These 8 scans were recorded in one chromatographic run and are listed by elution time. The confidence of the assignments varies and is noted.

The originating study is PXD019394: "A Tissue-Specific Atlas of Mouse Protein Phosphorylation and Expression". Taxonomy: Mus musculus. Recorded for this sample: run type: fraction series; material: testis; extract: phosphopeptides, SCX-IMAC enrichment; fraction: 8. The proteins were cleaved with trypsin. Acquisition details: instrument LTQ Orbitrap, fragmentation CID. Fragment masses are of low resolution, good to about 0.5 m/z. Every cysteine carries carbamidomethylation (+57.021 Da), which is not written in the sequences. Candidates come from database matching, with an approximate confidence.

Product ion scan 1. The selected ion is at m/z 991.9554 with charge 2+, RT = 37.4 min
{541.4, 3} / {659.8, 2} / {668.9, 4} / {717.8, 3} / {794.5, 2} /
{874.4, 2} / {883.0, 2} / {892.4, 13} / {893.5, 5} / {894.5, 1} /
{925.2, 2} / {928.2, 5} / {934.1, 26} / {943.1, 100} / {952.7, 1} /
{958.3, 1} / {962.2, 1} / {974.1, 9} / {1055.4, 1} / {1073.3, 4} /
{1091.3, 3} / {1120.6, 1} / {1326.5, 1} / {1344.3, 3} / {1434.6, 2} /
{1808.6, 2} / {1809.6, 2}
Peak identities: y4 = 541.4, y7 +PSS[+79.9663] = 892.4, y13 2+ = 717.8, y17 2+ = 883.0, b12 = 1091.3, y7-H3PO4 = 794.5, y7-H2O = 874.4, y13-H3PO4 2+ = 668.9, b11-H2O = 974.1, b12-H2O = 1073.3, b15-H3PO4 = 1344.3, precursor-H3PO4 2+ = 943.1
Possible sequences:
- SMGTGDSAGVEVPSS[+79.9663]PLRR	65%
- SMGTGDSAGVEVPS[+79.9663]SPLRR	20%

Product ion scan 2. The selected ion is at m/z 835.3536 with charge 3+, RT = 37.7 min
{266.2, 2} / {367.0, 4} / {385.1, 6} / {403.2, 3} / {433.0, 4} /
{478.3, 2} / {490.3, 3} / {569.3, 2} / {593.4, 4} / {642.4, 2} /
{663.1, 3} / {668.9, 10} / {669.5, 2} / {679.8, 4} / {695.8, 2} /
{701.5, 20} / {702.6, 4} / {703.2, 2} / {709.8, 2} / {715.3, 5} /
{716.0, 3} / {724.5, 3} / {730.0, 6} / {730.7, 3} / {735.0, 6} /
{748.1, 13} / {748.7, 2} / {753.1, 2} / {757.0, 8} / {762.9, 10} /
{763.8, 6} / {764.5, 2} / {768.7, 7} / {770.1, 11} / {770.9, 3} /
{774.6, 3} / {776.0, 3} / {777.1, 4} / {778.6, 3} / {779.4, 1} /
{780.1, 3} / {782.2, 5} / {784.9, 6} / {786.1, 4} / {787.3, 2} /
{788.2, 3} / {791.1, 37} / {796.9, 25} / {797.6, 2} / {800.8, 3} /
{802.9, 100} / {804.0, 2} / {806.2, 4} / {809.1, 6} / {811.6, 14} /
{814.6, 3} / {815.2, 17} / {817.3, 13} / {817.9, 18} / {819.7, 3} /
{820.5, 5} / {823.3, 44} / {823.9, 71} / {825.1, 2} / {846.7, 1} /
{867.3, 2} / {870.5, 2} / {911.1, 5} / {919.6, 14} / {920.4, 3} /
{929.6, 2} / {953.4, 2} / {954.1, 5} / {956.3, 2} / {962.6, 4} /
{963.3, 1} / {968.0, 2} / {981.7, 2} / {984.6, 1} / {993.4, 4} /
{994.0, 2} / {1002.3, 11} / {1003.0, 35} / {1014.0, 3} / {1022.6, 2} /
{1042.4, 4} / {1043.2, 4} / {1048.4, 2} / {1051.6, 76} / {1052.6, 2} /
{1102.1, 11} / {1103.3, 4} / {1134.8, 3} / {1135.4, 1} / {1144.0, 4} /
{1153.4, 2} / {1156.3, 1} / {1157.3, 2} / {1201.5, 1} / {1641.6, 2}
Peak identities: y3 +FRR = 478.3, y4 +D = 593.4, y11 2+ = 679.8, y13 2+ +NS[+79.9663] = 820.5, y15 2+ +PT = 919.6, y16 2+ +S[+79.9663] = 1003.0, y17 2+ +P = 1051.6, y17 3+ = 701.5, y18 2+ +T = 1102.1, b4 = 403.2, b18 2+ = 1014.0, y16-H3PO4 2+ = 954.1, b4-H2O = 385.1, b6-H3PO4 = 569.3, b10-H3PO4 = 1048.4, y17-H3PO4 3+ or y16 3+ = 668.9, precursor-H3PO4 3+ = 802.9
Possible sequences:
- LSTTPS[+79.9663]PTNS[+79.9663]LHEDGVDDFRR	85%
- LSTTPS[+79.9663]PT[+79.9663]NSLHEDGVDDFRR	10%
Chemical formula: C98H156N30O43P2
Precursor error: -1.1 ppm

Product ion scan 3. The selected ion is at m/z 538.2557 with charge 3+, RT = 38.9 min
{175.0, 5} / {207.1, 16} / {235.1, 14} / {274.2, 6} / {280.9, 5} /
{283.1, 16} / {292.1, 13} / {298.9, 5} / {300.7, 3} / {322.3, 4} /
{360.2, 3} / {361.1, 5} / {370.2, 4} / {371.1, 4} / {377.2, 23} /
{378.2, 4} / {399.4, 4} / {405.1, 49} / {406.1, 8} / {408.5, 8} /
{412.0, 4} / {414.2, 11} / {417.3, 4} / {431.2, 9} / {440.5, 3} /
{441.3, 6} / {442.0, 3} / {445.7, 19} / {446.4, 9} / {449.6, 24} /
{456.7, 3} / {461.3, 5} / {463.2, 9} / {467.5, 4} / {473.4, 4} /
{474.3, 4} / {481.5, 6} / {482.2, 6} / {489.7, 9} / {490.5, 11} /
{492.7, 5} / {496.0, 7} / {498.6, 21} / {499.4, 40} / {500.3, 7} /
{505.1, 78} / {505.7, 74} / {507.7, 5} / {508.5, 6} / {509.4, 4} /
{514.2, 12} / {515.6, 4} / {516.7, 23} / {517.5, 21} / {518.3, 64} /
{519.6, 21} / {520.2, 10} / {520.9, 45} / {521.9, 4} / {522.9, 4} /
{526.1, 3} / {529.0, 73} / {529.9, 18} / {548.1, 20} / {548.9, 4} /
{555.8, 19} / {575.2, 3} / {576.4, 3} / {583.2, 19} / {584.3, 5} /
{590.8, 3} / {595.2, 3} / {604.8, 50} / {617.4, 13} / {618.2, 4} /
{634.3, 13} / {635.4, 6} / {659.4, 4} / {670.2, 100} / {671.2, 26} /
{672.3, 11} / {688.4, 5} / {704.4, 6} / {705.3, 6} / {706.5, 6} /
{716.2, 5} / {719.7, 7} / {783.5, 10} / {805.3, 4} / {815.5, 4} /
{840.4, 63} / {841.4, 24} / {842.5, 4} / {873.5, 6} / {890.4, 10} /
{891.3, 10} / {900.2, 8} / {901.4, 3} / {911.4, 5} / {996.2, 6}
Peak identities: y1 +R = 175.0, y2 +V = 274.2, y3 +M = 405.1, y4 +L = 518.3, y5 +V = 617.4, y6 +A = 688.4, y8 2+ +EQ = 473.4, y11 2+ +SRE = 659.4, b7 2+ = 463.2, b8 2+ +A = 498.6, b9 2+ +V = 548.1, b10 2+ +L = 604.8, b11 2+ +M = 670.2, y9-H2O 2+ = 529.0, b4-H3PO4 = 441.3, b7-H3PO4 2+ = 414.2, b8-H3PO4 2+ = 449.6, b8-H2O 2+ = 489.7, b9-H3PO4 2+ = 499.4, b10-H3PO4 2+ = 555.8, precursor-H3PO4 3+ = 505.7, y3 iso1 = 406.1, y5 iso1 = 618.2
Possible sequences:
- S[+79.9663]QSREEQAVLMVR	95%
Chemical formula: C62H110N21O25PS
Precursor error: +0.8 ppm

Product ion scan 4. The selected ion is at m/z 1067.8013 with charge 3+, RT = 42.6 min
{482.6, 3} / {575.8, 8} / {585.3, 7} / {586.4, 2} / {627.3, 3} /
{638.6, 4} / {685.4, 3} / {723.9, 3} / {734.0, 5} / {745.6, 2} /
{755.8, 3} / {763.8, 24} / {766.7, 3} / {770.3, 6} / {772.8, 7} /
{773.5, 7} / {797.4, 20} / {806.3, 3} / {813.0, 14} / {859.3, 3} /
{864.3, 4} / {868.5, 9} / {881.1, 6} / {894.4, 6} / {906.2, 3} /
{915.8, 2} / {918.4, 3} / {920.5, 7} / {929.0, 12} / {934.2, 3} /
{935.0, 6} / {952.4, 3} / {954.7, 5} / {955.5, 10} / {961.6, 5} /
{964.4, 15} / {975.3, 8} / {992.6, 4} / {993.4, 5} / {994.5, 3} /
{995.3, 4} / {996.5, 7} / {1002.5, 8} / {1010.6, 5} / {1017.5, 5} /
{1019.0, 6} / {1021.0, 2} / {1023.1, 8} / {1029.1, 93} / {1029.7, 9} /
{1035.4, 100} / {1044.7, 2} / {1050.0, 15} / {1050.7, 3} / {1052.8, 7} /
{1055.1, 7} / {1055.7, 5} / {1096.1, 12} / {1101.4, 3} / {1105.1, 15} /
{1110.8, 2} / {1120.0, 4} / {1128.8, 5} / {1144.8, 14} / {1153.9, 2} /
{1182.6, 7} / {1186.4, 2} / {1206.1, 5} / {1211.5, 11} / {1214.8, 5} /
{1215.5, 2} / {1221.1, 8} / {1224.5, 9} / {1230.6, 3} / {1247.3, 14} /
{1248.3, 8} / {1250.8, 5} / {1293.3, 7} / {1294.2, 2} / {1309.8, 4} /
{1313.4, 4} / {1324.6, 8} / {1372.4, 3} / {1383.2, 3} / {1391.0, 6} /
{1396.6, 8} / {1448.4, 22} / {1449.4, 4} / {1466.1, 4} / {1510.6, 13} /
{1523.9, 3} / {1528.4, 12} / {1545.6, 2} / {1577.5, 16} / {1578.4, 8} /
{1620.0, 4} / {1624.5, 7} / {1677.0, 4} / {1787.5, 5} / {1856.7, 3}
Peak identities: y7 = 797.4, y8 +S[+79.9663] = 964.4, y11 +PVS = 1247.3, y14 +PIS[+79.9663] = 1624.5, y14 2+ = 813.0, y17 2+ +GVE = 955.5, y20 2+ +SPD = 1105.1, y21 2+ +Y = 1186.4, y26 2+ = 1391.0, b10 = 993.4, b15 = 1448.4, b16 +E = 1577.5, b18 +PI = 1787.5, b18 2+ = 894.4, b29 2+ = 1528.4, y13-NH3 = 1510.6, y14-H3PO4 2+ = 763.8, b10-H2O = 975.3, b19-H3PO4 = 1856.7, b19-H3PO4 2+ = 929.0, b23-H3PO4 2+ = 1153.9, y20-H2O 2+ or y20-NH3 2+ = 1096.1, precursor-H3PO4 3+ = 1035.4, b10 iso1 = 994.5, y11 iso1 = 1248.3, b15 iso1 = 1449.4, b16 iso1 = 1578.4
Possible sequences:
- SLGYHSGAGYSPDGVEPIS[+79.9663]PVSS[+79.9663]PSLTHDK	80%
- SLGYHSGAGYSPDGVEPIS[+79.9663]PVS[+79.9663]SPSLTHDK	5%
- SLGYHSGAGYSPDGVEPISPVS[+79.9663]S[+79.9663]PSLTHDK	5%

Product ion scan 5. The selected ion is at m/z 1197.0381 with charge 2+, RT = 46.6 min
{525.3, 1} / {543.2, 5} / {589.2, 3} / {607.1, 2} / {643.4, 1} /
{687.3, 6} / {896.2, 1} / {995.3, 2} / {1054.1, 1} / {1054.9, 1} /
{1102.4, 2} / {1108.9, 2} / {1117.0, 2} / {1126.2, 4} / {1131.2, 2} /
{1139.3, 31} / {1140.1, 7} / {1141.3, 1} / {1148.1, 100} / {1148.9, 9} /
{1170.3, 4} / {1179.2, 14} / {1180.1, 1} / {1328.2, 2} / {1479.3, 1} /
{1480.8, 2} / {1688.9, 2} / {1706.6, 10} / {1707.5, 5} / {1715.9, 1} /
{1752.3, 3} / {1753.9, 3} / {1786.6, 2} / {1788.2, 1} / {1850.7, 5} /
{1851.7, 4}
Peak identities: y5 = 543.2, y15 = 1706.6, b5 = 687.3, b15 = 1850.7, b5-H3PO4 = 589.2, precursor-H3PO4 2+ = 1148.1, y15 iso1 = 1707.5, b15 iso1 = 1851.7
Possible sequences:
- TRS[+79.9663]FDNLTTTCENMVPLASR	15%
- TRSFDNLTTT[+79.9663]CENMVPLASR	10%
- TRSFDNLT[+79.9663]TTCENMVPLASR	10%
- TRSFDNLTT[+79.9663]TCENMVPLASR	10%

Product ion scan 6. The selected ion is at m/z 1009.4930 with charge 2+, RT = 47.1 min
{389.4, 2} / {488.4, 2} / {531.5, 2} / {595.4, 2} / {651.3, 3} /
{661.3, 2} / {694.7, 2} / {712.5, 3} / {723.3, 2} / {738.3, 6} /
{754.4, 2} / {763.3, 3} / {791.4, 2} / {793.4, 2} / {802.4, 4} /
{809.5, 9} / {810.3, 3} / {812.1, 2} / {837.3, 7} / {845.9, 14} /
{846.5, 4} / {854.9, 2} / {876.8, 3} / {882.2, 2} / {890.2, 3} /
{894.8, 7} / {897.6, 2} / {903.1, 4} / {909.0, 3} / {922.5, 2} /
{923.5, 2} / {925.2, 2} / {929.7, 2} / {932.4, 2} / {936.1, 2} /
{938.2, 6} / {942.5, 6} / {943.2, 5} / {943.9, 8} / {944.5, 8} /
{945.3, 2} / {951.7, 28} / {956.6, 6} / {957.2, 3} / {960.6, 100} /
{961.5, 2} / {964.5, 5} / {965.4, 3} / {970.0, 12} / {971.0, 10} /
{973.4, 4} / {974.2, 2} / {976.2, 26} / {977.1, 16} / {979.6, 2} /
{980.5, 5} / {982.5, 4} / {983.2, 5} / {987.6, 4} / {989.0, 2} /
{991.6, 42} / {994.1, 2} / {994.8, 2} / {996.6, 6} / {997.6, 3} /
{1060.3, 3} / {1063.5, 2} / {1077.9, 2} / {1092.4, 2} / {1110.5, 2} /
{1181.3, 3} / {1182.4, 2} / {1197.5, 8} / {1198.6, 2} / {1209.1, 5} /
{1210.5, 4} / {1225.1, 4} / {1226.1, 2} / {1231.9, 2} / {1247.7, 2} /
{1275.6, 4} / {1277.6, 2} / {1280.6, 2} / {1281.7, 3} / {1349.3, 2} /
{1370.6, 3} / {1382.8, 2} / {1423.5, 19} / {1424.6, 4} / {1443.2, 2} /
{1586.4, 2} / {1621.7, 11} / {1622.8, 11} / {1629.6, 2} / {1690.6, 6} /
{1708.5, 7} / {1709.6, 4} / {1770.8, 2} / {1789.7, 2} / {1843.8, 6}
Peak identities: y4 = 488.4, y5 +Y = 651.3, y6 +S = 738.3, y7 +A = 809.5, y8 +I = 922.5, y11 +SST = 1197.5, y13 +PE = 1423.5, y13 2+ = 712.5, y15 +PT = 1621.7, y16 2+ +S[+79.9663] = 894.8, b17 = 1843.8, y16-H3PO4 = 1690.6, y16-H3PO4 2+ = 845.9, b7-H3PO4 = 723.3, b8-H3PO4 = 810.3, b8-H2O = 890.2, a7 = 793.4, precursor-H3PO4 2+ = 960.6, y8 iso1 = 923.5, y11 iso1 = 1198.6, y13 iso1 = 1424.6, y15 iso1 = 1622.8
Possible sequences:
- TKS[+79.9663]PTPESSTIASYVTLR	75%
- TKSPT[+79.9663]PESSTIASYVTLR	20%

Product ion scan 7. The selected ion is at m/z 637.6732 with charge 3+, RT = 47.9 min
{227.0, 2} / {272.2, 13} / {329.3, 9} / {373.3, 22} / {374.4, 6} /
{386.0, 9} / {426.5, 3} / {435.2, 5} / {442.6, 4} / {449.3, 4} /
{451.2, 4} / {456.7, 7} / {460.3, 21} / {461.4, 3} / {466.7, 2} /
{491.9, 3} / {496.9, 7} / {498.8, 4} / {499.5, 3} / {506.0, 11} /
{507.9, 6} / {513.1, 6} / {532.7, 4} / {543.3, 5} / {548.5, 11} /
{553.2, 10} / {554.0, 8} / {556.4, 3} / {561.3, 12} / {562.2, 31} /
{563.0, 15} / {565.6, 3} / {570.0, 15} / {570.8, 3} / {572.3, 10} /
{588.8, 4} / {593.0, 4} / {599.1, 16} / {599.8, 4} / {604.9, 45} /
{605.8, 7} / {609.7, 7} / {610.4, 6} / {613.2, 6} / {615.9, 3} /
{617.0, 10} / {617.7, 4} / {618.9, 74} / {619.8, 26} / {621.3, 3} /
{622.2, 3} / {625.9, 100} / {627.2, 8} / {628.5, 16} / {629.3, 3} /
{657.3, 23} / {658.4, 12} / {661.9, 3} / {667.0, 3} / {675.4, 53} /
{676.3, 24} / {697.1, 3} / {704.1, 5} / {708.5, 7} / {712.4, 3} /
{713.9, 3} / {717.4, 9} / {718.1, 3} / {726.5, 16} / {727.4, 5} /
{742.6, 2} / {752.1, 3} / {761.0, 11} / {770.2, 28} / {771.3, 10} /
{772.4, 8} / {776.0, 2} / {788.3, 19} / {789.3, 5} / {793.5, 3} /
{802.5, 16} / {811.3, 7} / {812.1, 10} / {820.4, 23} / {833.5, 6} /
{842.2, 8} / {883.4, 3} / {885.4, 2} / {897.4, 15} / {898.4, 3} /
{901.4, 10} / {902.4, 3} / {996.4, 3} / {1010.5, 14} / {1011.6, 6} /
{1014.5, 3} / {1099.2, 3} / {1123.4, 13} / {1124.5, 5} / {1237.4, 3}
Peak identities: y2 +PR = 272.2, y3 +T = 373.3, y4 +S = 460.3, y5 +T = 561.3, y6 +N = 675.4, y7 +I = 788.3, y8 +L = 901.4, y9 +L = 1014.5, y9 2+ = 507.9, b7 = 897.4, b8 +L = 1010.5, b8 2+ = 506.0, b9 2+ +L = 562.2, b10 2+ +I = 618.9, b12 2+ +NT = 726.5, b13 2+ +S = 770.2, b14 2+ +T = 820.4, y5-H2O = 543.3, y6-H2O = 657.3, b8-H3PO4 2+ = 456.7, b10-H3PO4 2+ = 570.0, b11-H3PO4 2+ = 627.2, b12-H2O 2+ = 717.4, b13-H2O 2+ = 761.0, precursor-H3PO4 3+ = 604.9, y3 iso1 = 374.4, y4 iso1 = 461.4, y6 iso1 = 676.3, y7 iso1 = 789.3, b7 iso1 = 898.4, y8 iso1 = 902.4, b8 iso1 = 1011.6
Possible sequences:
- YTVRS[+79.9663]PILLINTSTPR	75%
- YT[+79.9663]VRSPILLINTSTPR	20%

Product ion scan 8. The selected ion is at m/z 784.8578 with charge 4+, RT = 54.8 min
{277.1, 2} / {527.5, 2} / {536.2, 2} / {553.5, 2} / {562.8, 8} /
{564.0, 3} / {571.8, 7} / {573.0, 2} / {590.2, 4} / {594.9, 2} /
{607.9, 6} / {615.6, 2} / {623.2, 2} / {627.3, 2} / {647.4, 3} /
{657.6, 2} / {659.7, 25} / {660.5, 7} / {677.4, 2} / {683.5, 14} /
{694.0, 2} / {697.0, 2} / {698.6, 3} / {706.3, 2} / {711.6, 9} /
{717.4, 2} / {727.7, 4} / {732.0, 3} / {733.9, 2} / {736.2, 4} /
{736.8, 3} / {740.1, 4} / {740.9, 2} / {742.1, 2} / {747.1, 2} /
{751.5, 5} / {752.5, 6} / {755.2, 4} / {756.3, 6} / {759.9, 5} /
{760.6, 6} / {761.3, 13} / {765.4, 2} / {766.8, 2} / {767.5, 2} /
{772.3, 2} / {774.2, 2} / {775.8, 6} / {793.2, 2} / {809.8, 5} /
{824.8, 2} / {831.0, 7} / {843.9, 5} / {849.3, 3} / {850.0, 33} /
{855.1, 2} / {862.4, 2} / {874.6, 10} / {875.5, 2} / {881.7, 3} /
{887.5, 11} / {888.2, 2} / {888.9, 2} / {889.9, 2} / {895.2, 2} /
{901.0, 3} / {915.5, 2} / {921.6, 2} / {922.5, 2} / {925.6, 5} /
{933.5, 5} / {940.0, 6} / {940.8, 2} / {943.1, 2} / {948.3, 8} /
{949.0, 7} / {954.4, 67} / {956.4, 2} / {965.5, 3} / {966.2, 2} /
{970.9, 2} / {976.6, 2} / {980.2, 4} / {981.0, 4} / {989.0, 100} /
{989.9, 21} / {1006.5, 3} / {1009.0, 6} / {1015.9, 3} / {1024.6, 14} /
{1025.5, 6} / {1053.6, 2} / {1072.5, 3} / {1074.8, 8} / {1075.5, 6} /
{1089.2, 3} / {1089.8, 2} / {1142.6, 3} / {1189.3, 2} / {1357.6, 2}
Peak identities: y6 = 775.8, y11 2+ = 659.7, y20 2+ = 1189.3, y22 3+ +GI = 850.0, b9 = 989.0, b9-H2O = 970.9, b14-H3PO4 2+ = 761.3, b9 iso1 = 989.9
Possible sequences:
- LYSLLGIDLT[+79.9663]APS[+79.9663]NNSSPRDSPCKENK	30%
- LYSLLGIDLTAPSNNS[+79.9663]S[+79.9663]PRDSPCKENK	20%
- LYSLLGIDLTAPS[+79.9663]NNSS[+79.9663]PRDSPCKENK	10%
- LYSLLGIDLT[+79.9663]APSNNSS[+79.9663]PRDSPCKENK	10%